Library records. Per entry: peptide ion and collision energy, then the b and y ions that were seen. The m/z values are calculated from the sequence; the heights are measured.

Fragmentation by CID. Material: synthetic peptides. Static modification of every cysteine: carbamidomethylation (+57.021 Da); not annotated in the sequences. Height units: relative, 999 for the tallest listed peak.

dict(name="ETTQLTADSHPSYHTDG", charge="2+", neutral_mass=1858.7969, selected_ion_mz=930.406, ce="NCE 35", peak_mz=[429.173,457.194,460.204,573.288,591.275,592.236,644.265,674.336,679.268,745.373,764.837,776.321,784.852,815.361,835.376,860.400,865.884,892.890,913.380,947.432,1000.412,1084.491,1115.439,1181.543,1186.476,1268.575,1287.524,1400.608,1431.639], height=[110,22,22,44,11,44,33,44,55,44,22,999,307,220,209,121,252,406,252,33,461,384,285,22,296,33,538,165,99], label=["y4","y8^2","b4","b5","b11^2","y5","y12^2","b6","y6","b7","y14^2","y7","b14^2","y15^2","b15^2","b8","y16^2","b16^2","y8","b9","y9","b10","y10","b11","y11","b12","y12","y13","b13"])

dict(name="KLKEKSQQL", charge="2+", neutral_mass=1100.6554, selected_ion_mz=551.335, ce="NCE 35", peak_mz=[242.186,260.160,370.281,388.219,421.758,430.745,475.251,485.788,487.287,499.324,603.346,627.419,714.451,732.389,842.509,860.484,973.568], height=[355,155,289,22,133,266,89,999,488,178,222,311,133,400,355,666,511], label=["b2","y2","b3","y3","b7^2","y7^2","y4","b8^2","y8^2","b4","y5","b5","b6","y6","b7","y7","y8"])

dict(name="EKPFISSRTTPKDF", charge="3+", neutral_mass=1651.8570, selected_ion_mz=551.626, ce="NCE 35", peak_mz=[281.113,476.248,506.261,519.764,576.306,607.309,615.350,649.841,686.883,698.367,744.396], height=[44,15,44,103,59,15,73,59,59,999,44], label=["y2","y8^2","y4","y9^2","y10^2","y5","b5","y11^2","b12^2","y12^2","b13^2"])

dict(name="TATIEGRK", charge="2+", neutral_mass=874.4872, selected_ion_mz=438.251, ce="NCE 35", peak_mz=[147.113,173.092,274.140,301.685,352.208,360.235,365.198,387.224,387.727,489.278,516.266,602.362,703.410,729.389], height=[39,131,92,26,999,237,53,13,118,460,26,302,368,66], label=["y1","b2","b3","y5^2","y6^2","y3","b7^2","b4","y7^2","y4","b5","y5","y6","b7"])

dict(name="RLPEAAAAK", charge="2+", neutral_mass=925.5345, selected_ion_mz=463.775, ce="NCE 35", peak_mz=[147.113,218.150,248.648,270.192,289.187,319.685,329.182,355.203,360.224,367.245,385.724,390.722,431.261,496.288,560.304,567.325,638.362,657.357,709.399,770.441,780.436], height=[189,200,22,55,144,111,33,133,55,22,44,67,955,244,89,178,411,89,899,111,999], label=["y1","y2","b4^2","b2","y3","b6^2","y7^2","b7^2","y4","b3","y8^2","b8^2","y5","b4","y6","b5","b6","y7","b7","y8","b8"])

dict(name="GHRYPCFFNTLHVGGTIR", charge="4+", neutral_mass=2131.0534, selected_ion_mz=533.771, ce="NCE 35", peak_mz=[175.119,195.088,257.630,288.203,301.685,306.156,351.189,355.829,370.214,386.171,389.251,405.560,426.756,446.272,454.582,459.706,465.221,477.280,503.294,507.926,510.907,514.252,540.277,543.930,562.937,581.944,590.261,594.631,602.362,607.836,611.305,615.627,640.785,646.665,653.321,681.370,692.351,697.327,739.421,761.385,765.857,771.336,809.912,852.505,918.404,953.553], height=[31,61,31,15,31,31,46,15,461,200,31,31,123,138,31,169,31,77,938,31,999,123,31,123,108,46,138,15,599,215,31,61,507,907,31,246,46,815,230,92,169,15,15,31,31,15], label=["y1","b2","b4^2","y2","y6^2","b5^2","b3","b8^3","y7^2","b6^2","y3","y11^3","y8^2","y4","y12^3","b7^2","b11^3","y9^2","y5","y13^3","b12^3","b4","y14^3","b13^3","b14^3","b15^3","b9^2","y15^3","y6","y11^2","b5","b16^3","b10^2","y16^3","b17^3","y12^2","y17^3","b11^2","y7","y13^2","b12^2","b6","y14^2","y8","b7","y9"])

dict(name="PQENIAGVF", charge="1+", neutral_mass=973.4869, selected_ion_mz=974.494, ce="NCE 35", peak_mz=[355.161,393.213,469.204,582.288,620.340,653.325,710.347,749.383,809.415], height=[219,10,219,531,21,250,104,21,999], label=["b3","y4","b4","b5","y6","b6","b7","y7","b8"])

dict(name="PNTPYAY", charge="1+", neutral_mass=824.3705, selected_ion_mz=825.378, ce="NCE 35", peak_mz=[313.151,416.182,513.234,573.267,614.282,644.304,728.325], height=[107,24,999,83,357,547,24], label=["b3","y3","y4","b5","y5","b6","y6"])

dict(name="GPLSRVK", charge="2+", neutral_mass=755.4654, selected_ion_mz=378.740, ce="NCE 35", peak_mz=[147.113,155.081,246.181,268.166,301.703,305.687,350.229,355.198,402.282,489.314,511.299,602.398,610.367], height=[130,450,60,140,140,40,440,40,110,999,130,679,390], label=["y1","b2","y2","b3","y5^2","b6^2","y6^2","b4","y3","y4","b5","y5","b6"])

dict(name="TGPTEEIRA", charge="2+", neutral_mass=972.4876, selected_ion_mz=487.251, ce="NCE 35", peak_mz=[246.156,357.177,359.240,408.217,436.727,442.727,615.262,617.325,718.373,728.346,815.426], height=[40,10,90,999,60,100,20,70,30,30,40], label=["y2","b4","y3","y7^2","y8^2","b8^2","b6","y5","y6","b7","y7"])

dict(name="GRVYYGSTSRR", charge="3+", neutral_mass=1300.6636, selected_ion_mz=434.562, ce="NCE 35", peak_mz=[157.103,175.119,209.630,214.130,260.154,303.670,313.198,320.166,331.220,332.180,348.677,392.193,413.712,418.252,476.262,486.233,495.244,519.300,544.778,564.283,606.332,622.828,639.325,663.353,696.346,783.378,826.417,971.458], height=[20,170,30,50,50,90,70,20,20,120,20,20,290,180,230,20,460,40,999,360,30,30,110,20,210,50,10,20], label=["b3^2","y1","y3^2","b2","y4^2","y5^2","b3","b5^2","y2","y6^2","b6^2","b7^2","y7^2","y3","b4","b9^2","y8^2","y4","y9^2","b10^2","y5","y10^2","b5","y6","b6","b7","y7","b9"])